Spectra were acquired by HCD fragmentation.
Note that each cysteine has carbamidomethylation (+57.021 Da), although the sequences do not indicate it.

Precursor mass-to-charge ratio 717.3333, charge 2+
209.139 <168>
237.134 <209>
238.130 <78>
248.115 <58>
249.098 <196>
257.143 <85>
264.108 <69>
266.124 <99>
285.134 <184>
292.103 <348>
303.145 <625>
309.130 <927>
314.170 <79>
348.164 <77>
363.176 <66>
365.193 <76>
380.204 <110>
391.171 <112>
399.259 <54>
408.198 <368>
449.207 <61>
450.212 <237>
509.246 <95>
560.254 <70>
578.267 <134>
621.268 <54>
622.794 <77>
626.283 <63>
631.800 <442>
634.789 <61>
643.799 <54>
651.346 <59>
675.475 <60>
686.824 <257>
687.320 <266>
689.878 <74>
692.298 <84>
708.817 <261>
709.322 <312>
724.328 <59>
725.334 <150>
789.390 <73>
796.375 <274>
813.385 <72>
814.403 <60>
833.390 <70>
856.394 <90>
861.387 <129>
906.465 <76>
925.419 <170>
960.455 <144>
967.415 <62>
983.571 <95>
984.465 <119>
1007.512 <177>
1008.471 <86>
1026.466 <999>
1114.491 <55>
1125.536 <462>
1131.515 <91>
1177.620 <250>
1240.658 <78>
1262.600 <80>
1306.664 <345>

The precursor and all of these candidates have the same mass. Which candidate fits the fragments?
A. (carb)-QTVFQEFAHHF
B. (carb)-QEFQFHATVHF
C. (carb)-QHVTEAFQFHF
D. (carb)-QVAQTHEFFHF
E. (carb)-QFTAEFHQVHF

C, sequence (carb)-QHVTEAFQFHF. The b and y ion matches total 5 for A, 5 for B, 18 for C, 7 for D and 6 for E.

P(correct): 0.99
Fragment ions: 303.15: y2; 450.21: y3; 578.27: y4; 725.33: y5; 363.18: y5²⁺; 796.38: y6; 925.42: y7; 1026.47: y8; 1125.54: y9; 1262.60: y10; 631.80: y10²⁺; 309.13: b2; 408.20: b3; 509.25: b4; 709.32: b6; 856.39: b7; 1131.52: b9; 634.79: b10²⁺; 285.13: y2-H2O; 622.79: y10-H2O²⁺; 292.10: b2-NH3; 391.17: b3-NH3; 621.27: b5-NH3; 692.30: b6-NH3; 967.42: b8-NH3; 1114.49: b9-NH3; 626.28: b10-NH3²⁺; 380.20: a3; 708.82: precursor-NH3²⁺; 209.14: int(HV-CO); 237.13: int(HV)